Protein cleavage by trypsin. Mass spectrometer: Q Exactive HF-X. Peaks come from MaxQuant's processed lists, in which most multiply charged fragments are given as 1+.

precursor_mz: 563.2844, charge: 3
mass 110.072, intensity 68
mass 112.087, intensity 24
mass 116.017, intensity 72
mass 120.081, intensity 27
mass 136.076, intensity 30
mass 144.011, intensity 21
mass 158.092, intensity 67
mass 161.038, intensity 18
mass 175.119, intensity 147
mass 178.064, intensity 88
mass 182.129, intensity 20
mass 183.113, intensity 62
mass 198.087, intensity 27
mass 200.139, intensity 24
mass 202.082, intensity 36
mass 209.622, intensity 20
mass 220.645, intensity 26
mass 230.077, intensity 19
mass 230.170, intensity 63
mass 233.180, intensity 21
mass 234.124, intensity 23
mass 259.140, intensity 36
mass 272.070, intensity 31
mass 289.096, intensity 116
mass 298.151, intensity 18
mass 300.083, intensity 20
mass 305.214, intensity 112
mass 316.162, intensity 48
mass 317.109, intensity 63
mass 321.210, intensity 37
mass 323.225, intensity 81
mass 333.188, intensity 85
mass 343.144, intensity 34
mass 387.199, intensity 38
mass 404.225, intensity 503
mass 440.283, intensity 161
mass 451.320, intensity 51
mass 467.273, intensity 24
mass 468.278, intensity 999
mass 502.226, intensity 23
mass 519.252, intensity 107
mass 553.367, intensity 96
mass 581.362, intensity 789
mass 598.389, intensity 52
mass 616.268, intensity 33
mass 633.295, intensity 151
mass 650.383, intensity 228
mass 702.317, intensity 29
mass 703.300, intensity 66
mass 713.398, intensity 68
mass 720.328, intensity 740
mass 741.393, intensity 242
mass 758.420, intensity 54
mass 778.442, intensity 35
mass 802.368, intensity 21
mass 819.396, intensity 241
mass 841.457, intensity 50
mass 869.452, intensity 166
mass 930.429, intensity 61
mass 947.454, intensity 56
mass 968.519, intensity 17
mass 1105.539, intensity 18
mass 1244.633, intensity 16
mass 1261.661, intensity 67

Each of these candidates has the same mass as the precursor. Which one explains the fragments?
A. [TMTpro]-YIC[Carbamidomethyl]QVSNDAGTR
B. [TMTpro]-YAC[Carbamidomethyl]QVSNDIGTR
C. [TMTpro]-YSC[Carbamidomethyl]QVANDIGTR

The answer is A. Count of matched b and y ions: 13 for A, 3 for B and 3 for C.

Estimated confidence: 99%
Peaks accounted for:
immonium R-NH3	112.087
immonium Y	136.076
y1-NH3	158.092
y1	175.119
internal-SN	202.082
internal-ND	230.077
y2-NH3	259.140
internal-C[Carbamidomethyl]Q	289.096
whole tag	305.214
y3-NH3	316.162
internal-SND	317.109
y3	333.188
y4-NH3	387.199
y4	404.225
a1	440.283
b1	468.278
y5-NH3	502.226
y5	519.252
a2	553.367
b2	581.362
y6-NH3	616.268
y6	633.295
y7-H2O	702.317
y7-NH3	703.300
a3	713.398
y7	720.328
b3	741.393
y8-NH3	802.368
y8	819.396
a4	841.457
b4	869.452
y9-NH3	930.429
y9	947.454
b5	968.519